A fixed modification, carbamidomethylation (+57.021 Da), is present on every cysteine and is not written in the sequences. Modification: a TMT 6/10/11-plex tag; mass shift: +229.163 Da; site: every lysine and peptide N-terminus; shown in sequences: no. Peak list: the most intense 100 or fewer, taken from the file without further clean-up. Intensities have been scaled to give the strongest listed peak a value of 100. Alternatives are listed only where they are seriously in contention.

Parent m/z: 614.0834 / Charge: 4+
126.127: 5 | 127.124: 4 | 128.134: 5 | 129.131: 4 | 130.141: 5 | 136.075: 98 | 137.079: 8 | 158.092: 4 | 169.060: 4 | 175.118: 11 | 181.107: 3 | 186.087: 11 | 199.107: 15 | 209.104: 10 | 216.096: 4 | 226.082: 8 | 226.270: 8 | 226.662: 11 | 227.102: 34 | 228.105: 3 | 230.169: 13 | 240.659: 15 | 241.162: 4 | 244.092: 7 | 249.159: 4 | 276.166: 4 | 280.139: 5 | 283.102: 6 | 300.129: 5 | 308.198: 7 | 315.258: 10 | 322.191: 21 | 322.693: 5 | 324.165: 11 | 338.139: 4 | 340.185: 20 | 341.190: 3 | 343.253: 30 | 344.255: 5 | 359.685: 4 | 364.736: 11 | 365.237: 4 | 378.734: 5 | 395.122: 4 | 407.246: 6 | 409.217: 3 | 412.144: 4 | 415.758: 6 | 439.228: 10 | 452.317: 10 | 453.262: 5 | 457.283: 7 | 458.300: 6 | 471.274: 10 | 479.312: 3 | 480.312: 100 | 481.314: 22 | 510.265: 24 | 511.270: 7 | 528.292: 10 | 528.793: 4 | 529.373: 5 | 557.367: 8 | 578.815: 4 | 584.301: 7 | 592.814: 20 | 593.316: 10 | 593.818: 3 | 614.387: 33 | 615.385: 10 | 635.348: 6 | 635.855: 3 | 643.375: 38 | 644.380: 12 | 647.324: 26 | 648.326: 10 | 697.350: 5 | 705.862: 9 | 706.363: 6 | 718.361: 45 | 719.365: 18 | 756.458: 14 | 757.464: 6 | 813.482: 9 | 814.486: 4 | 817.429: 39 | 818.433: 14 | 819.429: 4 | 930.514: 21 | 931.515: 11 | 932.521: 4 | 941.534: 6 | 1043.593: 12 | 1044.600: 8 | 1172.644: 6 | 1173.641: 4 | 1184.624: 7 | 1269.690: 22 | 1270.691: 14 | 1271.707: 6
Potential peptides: {"IHYIGQNEPELLVAHAYTR": "very high"}
PTMs: only the fixed ones; Molecular formula: C109[13C]4H174N29[15N]O31; Calculated mass: 2452.3066 Da; Error: -0.9 ppm; Protein: Heme oxygenase 2 (HMOX2, P30519); Position in protein: 138-156; Species: Homo sapiens; Precursor neutral mass: 2452.304 Da
Assignments:
- 126.127: tag reporter
- 127.124: tag reporter
- 128.134: tag reporter
- 129.131: tag reporter
- 130.141: tag reporter
- 136.075: Imm-Y
- 137.079: Imm-Y M+1
- 158.092: y1-NH3
- 175.118: y1
- 181.107: internal-AH-CO
- 186.087: internal-GQ
- 199.107: internal-EP-CO
- 209.104: internal-AH
- 216.096: internal-NE-CO
- 226.082: internal-NE-H2O
- 227.102: internal-EP
- 228.105: internal-EP M+1
- 230.169: intact tag
- 240.659: b2^2
- 241.162: b2^2 M+1
- 244.092: internal-NE
- 276.166: y2
- 280.139: internal-AHA
- 300.129: internal-GQN
- 315.258: a1
- 322.191: b3^2
- 322.693: b3^2 M+1
- 324.165: y5^2
- 340.185: internal-PEL
- 341.190: internal-PEL M+1
- 343.253: b1
- 344.255: b1 M+1
- 359.685: y6^2
- 378.734: b4^2
- 407.246: b5^2
- 409.217: y7^2
- 439.228: y3
- 452.317: a2
- 471.274: b6^2
- 480.312: b2
- 481.314: b2 M+1
- 510.265: y4
- 511.270: y4 M+1
- 528.292: b7^2
- 528.793: b7^2 M+1
- 584.301: b8-NH3^2
- 592.814: b8^2
- 593.316: b8^2 M+1
- 593.818: b8^2 M+2
- 635.348: y11^2
- 635.855: y11^2 M+1
- 643.375: b3
- 644.380: b3 M+1
- 647.324: y5
- 648.326: y5 M+1
- 697.350: b10-NH3^2
- 705.862: b10^2
- 706.363: b10^2 M+1
- 718.361: y6
- 719.365: y6 M+1
- 756.458: b4
- 757.464: b4 M+1
- 813.482: b5
- 814.486: b5 M+1
- 817.429: y7
- 818.433: y7 M+1
- 819.429: y7 M+2
- 930.514: y8
- 931.515: y8 M+1
- 932.521: y8 M+2
- 941.534: b6
- 1043.593: y9
- 1044.600: y9 M+1
- 1172.644: y10
- 1173.641: y10 M+1
- 1184.624: b8
- 1269.690: y11
- 1270.691: y11 M+1

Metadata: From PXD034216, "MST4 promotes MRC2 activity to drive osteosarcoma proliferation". Taxon: Homo sapiens. Recorded for this sample: strain: SaOS-2; material: osteosarcoma cells; tmt mix: MST4 overexpression and empty vector control, three replicates each. The proteins had been digested by trypsin. Instrument: Orbitrap Fusion, HCD.